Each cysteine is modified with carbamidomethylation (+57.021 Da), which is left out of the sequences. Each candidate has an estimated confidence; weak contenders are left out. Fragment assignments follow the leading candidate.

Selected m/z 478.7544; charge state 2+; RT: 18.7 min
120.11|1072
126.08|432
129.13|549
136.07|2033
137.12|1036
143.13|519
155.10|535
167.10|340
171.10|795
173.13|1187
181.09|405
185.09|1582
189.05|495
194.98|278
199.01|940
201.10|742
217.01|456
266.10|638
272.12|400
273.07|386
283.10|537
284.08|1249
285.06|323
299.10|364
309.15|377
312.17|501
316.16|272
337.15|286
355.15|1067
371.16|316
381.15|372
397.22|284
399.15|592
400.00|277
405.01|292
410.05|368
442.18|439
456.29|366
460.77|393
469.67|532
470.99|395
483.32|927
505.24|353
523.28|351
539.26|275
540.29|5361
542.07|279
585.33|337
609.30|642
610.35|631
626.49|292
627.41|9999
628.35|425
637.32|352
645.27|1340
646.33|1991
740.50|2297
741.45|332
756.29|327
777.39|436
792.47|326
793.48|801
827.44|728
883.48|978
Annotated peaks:
* 185.09 = y1 +R(+10)
* 284.08 = y2 +V
* 355.15 = y3 +A
* 483.32 = y4 +Q
* 540.29 = y5 +G
* 627.41 = y6 +S
* 740.50 = y7 +L
* 827.44 = y8 +S
* 217.01 = b2 +ES
* 167.10 = y1-H2O
* 523.28 = y5-NH3
* 609.30 = y6-H2O
* 199.01 = b2-H2O
* 312.17 = b3-H2O
* 399.15 = b4-H2O
* 456.29 = b5-H2O
* 585.33 = b6-NH3
* 189.05 = a2
* 645.27 = a7
* 628.35 = y6+i
* 741.45 = y7+i
Call: ESLSGQAVR(+10), probability 0.99
Molecular formula: C32[13C]6H67N9[15N]4O15
Precursor mass error: -2.1 ppm
Intensity explained: 56%
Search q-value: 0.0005
Precursor neutral mass: 955.494 Da
Order not shown by the fragments: none

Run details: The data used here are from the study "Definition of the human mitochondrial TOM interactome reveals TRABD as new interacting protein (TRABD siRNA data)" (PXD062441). The origin of the sample is Homo sapiens. Sample details: strain: HEK293 Flp-In T-REx; material: whole cell lysate; medium: SILAC DMEM high glucose with 10% dialyzed FBS; time: 72 h after siRNA transfection; silac mix: TRABD siRNA versus non-targeting siRNA. The digest was prepared with trypsin. Fragmentation: HCD; instrument: Orbitrap Ascend. Low-resolution MS/MS; allow 0.5 m/z on fragment masses.